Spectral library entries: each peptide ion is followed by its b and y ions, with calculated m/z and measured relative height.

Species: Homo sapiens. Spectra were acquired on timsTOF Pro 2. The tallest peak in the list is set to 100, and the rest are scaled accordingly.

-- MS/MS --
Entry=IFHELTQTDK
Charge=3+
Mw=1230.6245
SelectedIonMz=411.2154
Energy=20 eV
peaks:
262.140 (74) [y2]
363.187 (100) [y3]
398.219 (64) [b3]
486.243 (90) [y8++]
491.246 (94) [y4]
527.261 (63) [b4]
559.777 (89) [y9++]
592.294 (44) [y5]
640.345 (75) [b5]
705.378 (56) [y6]
741.393 (49) [b6]
834.420 (56) [y7]
971.479 (18) [y8]

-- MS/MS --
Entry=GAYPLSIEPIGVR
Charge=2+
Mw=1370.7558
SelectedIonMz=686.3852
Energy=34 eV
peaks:
292.129 (90) [b3]
389.182 (79) [b4]
502.266 (48) [b5]
541.346 (99) [y5]
589.298 (70) [b6]
670.388 (64) [y6]
783.472 (17) [y7]
870.504 (100) [y8]
983.588 (47) [y9]
1080.641 (67) [y10]
1243.704 (28) [y11]

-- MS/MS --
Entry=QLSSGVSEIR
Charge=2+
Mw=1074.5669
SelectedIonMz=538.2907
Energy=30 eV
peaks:
504.278 (64) [y4]
603.346 (100) [y5]
660.367 (44) [y6]
747.400 (90) [y7]
834.432 (39) [y8]
947.516 (40) [y9]

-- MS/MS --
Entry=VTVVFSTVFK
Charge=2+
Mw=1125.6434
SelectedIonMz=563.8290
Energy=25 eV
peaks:
300.192 (78) [b3]
494.297 (14) [y4]
546.329 (37) [b5]
581.329 (6) [y5]
633.361 (100) [b6]
728.398 (22) [y6]
827.466 (77) [y7]
926.535 (66) [y8]
1027.582 (46) [y9]

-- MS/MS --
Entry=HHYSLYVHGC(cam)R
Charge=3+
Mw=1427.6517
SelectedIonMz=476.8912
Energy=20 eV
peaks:
265.119 (75) [y4++]
392.171 (57) [y3]
396.185 (100) [y6++]
496.243 (62) [y8++]
529.230 (77) [y4]
577.774 (45) [y9++]
628.298 (36) [y5]
638.305 (54) [b5]
646.304 (92) [y10++]
791.362 (48) [y6]
801.368 (45) [b6]
900.436 (37) [b7]
991.478 (39) [y8]

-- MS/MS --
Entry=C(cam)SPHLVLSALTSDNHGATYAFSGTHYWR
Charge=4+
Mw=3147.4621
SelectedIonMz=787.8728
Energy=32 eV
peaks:
482.182 (100) [b4]
524.262 (89) [y3]
527.249 (75) [y8++]
539.789 (70) [b10++]
590.313 (63) [b11++]
661.320 (19) [y4]
748.364 (73) [b14++]
758.852 (69) [y13++]
807.418 (60) [b7]
819.390 (5) [y6]
827.381 (86) [y14++]
906.422 (34) [y7]
965.487 (28) [b9]
985.432 (37) [y17++]
1012.978 (96) [b19++]
1048.497 (53) [b20++]
1228.075 (68) [y22++]

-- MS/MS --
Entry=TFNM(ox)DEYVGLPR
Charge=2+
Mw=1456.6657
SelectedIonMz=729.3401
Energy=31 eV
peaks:
442.277 (52) [y4]
510.202 (58) [b4]
541.346 (51) [y5]
704.409 (100) [y6]
833.452 (99) [y7]
948.479 (33) [y8]
1186.509 (32) [b10]
1209.557 (46) [y10]

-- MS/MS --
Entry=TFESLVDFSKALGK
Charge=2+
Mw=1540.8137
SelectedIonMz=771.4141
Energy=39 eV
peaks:
378.166 (54) [b3]
516.350 (73) [y5]
578.282 (81) [b5]
603.382 (9) [y6]
750.451 (100) [y7]
792.377 (47) [b7]
964.546 (24) [y9]
1077.630 (27) [y10]
1164.662 (46) [y11]
1293.705 (77) [y12]

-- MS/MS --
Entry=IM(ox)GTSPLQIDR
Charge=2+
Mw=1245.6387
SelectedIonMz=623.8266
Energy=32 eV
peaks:
403.230 (74) [y3]
419.196 (76) [b4]
506.228 (80) [b5]
531.289 (83) [y4]
741.425 (78) [y6]
828.457 (96) [y7]
844.423 (81) [b8]
929.505 (100) [y8]
986.527 (66) [y9]
1133.562 (90) [y10]

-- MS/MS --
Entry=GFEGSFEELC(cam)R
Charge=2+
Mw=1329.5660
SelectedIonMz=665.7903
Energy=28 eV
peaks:
335.150 (100) [y2]
448.234 (45) [y3]
577.276 (30) [y4]
706.319 (68) [y5]
853.387 (28) [y6]
883.347 (36) [b8]
940.419 (42) [y7]
997.441 (74) [y8]
1126.483 (20) [y9]